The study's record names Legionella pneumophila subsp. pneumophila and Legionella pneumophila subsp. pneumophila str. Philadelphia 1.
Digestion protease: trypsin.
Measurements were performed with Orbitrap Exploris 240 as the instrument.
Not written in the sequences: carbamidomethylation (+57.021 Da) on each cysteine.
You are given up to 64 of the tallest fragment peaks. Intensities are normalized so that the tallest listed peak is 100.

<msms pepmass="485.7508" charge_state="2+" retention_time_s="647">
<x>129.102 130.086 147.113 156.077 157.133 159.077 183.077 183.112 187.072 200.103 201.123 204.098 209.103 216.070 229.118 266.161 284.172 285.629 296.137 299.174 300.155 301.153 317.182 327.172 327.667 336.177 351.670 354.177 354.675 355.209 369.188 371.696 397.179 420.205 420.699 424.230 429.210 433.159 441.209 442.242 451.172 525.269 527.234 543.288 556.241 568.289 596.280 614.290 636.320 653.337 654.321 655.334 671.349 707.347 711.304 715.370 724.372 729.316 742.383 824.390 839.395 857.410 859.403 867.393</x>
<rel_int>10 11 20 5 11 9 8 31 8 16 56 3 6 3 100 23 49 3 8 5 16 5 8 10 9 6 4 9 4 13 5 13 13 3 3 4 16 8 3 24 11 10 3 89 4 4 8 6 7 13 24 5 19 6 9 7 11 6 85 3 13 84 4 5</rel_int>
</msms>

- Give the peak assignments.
  y1-H2O	129.10
y1-NH3	130.09
y1	147.11
int SA	159.08
int DA	187.07
int AQ	200.10
a2	201.12
int AH	209.10
b2	229.12
y2-H2O	266.16
y2	284.17
int SAH	296.14
b3	300.16
y6-H2O++	327.17
y6-NH3++	327.67
y6++	336.18
y3	355.21
y7++	371.70
y8-H2O++	420.21
y8-NH3++	420.70
y4-H2O	424.23
y8++	429.21
y4	442.24
y5	543.29
y6-H2O	653.34
y6-NH3	654.32
y6	671.35
y7-H2O	724.37
y7	742.38
b8	824.39
y8-H2O	839.40
y8	857.41

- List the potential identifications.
  #1 LDAQTSAHK, probability 0.99

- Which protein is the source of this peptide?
  Biotin carboxylase (lpg1829, Q5ZUG9, Legionella pneumophila), residues 596 to 604.

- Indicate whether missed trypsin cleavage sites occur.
  No missed sites.

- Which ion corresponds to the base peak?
  That peak, m/z 229.118, is b2: the first 2 residues (LD), charge 1+.

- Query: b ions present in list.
  b2, b3 and b8.